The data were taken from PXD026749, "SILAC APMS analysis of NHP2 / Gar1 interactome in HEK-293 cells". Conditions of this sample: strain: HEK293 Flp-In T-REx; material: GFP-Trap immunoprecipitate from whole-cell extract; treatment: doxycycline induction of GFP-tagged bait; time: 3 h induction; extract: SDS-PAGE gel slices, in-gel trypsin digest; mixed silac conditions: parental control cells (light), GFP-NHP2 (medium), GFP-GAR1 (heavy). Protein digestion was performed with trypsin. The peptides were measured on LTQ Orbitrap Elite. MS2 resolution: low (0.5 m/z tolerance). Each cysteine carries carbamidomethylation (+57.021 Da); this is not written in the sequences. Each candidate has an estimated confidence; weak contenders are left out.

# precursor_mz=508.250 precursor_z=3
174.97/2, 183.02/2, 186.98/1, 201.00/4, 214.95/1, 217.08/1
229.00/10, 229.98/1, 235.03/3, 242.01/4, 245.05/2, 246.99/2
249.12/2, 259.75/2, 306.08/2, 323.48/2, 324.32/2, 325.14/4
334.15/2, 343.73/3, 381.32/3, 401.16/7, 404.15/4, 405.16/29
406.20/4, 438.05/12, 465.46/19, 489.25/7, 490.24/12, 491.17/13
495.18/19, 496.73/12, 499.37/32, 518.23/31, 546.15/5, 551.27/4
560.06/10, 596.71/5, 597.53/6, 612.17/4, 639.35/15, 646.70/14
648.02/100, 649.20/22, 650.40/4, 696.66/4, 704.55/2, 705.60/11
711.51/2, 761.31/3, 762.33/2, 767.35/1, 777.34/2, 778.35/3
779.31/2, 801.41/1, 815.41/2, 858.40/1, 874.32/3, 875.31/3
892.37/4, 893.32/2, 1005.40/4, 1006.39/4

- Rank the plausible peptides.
  IDPHAPNEMLYGR(+10)
Certainty: 0.99

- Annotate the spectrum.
  y_11^2 648.02, y_4 518.23, y_3 405.16, y_5 649.20, y_8^2 495.18, y_12^2 705.60, b_2 229.00, b_10^2 560.06, y_5^2 325.14, a_2 201.00, y_3 13C 406.20, y_2 242.01, b_9 1005.40, y_7 892.37, y_5 13C 650.40, b_8 874.32, y_6 778.35, y_4^2 259.75, y_7 13C 893.32, y_6 13C 779.31

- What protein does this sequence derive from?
  Glutathione S-transferase LANCL1 (LANCL1, O43813), residues 143 to 155.

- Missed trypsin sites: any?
  The peptide contains none.